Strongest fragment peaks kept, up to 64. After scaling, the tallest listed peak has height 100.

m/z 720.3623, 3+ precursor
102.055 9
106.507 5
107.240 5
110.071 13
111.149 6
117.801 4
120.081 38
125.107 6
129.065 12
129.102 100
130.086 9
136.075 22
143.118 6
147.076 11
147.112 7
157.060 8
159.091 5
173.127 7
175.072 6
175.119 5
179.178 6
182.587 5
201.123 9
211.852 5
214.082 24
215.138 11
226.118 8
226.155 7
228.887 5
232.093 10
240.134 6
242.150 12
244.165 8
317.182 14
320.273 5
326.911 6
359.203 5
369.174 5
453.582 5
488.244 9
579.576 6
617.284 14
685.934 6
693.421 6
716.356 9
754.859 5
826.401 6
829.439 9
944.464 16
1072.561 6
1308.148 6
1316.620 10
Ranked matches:
1) SSGLTNGILDEKDIVEESPR, secure
Elemental formula: C90H151N25O36; Intensity explained: 28%; Bonds covered: 11 of 19; Protein match: Guanine nucleotide-binding protein-like 3 (Gnl3, Q8CI11); Location: 451-470; Precursor neutral mass: 2158.065 Da; Order not fixed by the main ion series: L4-G7, D10-E11, V15-E16, S18-P19
Ions assigned: y(1) at 175.119 | y(3) at 359.203 | y(4) at 488.244 | y(6) at 716.356 | y(7) at 829.439 | y(8) at 944.464 | y(9) at 1072.561 | y(11) at 1316.620 | b(2) at 175.072 | b(3) at 232.093 | b(7) at 617.284 | b(2)-H2O at 157.060 | b(3)-H2O at 214.082 | a(2) at 147.076 | imm(E) at 102.055

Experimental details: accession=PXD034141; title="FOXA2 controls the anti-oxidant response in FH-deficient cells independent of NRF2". Taxon: Mus musculus. The sample: strain: Fh1fl/fl cell line; material: cells; genotype: wild type (Fh1 floxed); time: 48 hours culture; extract: RIME immunoprecipitation, on-bead tryptic digest. Protease used: trypsin. Instrument: Q Exactive HF (fragmentation by HCD).